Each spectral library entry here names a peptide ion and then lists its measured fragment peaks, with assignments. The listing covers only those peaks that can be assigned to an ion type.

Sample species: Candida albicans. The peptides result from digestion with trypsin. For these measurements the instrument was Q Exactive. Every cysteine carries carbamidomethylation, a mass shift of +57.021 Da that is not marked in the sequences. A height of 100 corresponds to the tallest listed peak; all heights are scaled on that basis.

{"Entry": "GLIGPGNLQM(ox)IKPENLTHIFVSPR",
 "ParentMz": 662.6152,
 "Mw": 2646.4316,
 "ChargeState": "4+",
 "moz": [228.135,341.147,458.275,605.342,701.401,718.426,737.397,855.490,956.537,1183.660,1409.757,1537.849,1650.924,1797.975,1908.007,1926.046,2039.125,2243.240,2300.255,2307.226,2347.232,2364.246],
 "relInt": [6.1,6.1,8.5,54.6,17.1,39.3,22.4,45.9,27.2,15.6,100.0,23.0,8.1,10.4,12.1,8.4,8.0,24.8,28.3,71.6,13.3,45.3],
 "ann": ["internal-NL","internal-PEN","y4","y5","y6-NH3","y6","y19+++","y7","y8","y10","y12","y13","y14","y15","y16-H2O","y16","y17","y20-CH4SO","y21-CH4SO","y20","y21-NH3","y21"]}
Assignment confidence: very high, 98%

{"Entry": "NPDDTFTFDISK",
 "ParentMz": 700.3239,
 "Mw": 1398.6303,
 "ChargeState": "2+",
 "moz": [120.081,129.102,130.086,147.113,195.077,234.145,347.229,462.252,609.323,710.374,857.441,958.483],
 "relInt": [58.2,100.0,31.5,69.9,22.3,56.9,24.5,22.4,30.8,43.8,69.8,17.6],
 "ann": ["F immonium","y1-H2O","y1-NH3","y1","b2-NH3","y2","y3","y4","y5","y6","y7","y8"]}
Assignment confidence: very high, 99%

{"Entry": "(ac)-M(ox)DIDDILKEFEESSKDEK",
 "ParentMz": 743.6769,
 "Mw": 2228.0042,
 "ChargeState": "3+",
 "moz": [190.054,258.145,276.155,305.081,344.145,459.173,693.339,734.861,822.386,1011.964,1098.514,1355.634,1811.869,2039.980],
 "relInt": [57.0,19.0,17.7,23.8,23.5,22.9,17.3,22.5,26.4,20.3,30.0,28.7,100.0,62.7],
 "ann": ["b1","y2-H2O","y2","b2","internal-DID","internal-DIDD","y6","y12++","y7","y17-NH3++","y9","y11","y15","y17"]}
Assignment confidence: very high, 99%